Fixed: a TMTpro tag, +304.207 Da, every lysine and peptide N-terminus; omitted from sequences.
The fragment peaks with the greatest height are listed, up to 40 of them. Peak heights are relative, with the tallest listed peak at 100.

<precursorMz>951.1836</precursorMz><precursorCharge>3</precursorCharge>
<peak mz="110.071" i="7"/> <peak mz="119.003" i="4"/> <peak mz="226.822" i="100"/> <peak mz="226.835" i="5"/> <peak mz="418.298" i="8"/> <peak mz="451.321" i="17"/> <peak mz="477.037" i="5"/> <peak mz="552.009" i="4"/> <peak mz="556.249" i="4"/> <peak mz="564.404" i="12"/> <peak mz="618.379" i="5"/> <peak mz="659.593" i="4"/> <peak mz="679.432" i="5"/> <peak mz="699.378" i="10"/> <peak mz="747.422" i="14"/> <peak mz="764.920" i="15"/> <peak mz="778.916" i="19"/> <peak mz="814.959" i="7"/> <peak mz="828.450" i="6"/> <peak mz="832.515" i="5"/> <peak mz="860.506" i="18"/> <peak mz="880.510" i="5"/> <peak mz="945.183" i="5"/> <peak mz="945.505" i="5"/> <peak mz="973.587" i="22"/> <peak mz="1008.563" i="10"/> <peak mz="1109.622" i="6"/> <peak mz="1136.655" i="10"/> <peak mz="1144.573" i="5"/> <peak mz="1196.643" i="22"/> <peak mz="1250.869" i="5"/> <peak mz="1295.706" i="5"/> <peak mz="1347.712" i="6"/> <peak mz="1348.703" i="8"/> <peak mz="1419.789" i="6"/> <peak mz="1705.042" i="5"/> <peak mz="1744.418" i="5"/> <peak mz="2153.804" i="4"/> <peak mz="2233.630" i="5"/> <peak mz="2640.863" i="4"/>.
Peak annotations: 110.071 = imm. H, 418.298 = b1, 451.321 = y1, 564.404 = y2, 618.379 = b3, 679.432 = y3, 747.422 = b4, 778.916 = b11++, 828.450 = b12++, 832.515 = a5, 860.506 = b5, 880.510 = y5, 945.183 = prec-H2O+++, 945.505 = prec-NH3+++, 973.587 = b6, 1008.563 = y7, 1109.622 = y8, 1136.655 = b7, 1144.573 = b19++, 1196.643 = y9, 1295.706 = y10
Candidate: LAEEIIYGPEHVSTGASNDIK
Reliability: near certain
Runners-up: none in contention
Modifications: only the fixed ones
Elemental formula: C114[13C]14H205N27[15N]4O41
Calculated monoisotopic mass: 2850.5260 Da
Error: +1.0 ppm
Intensity explained: 50%
Cleavages seen: 14 of 20
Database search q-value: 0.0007
Order taken from the database: A2-E3, G8-H11, G15-A16, S17-N18

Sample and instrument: The proteins had been digested by trypsin. The instrument in this experiment was Orbitrap Fusion Lumos.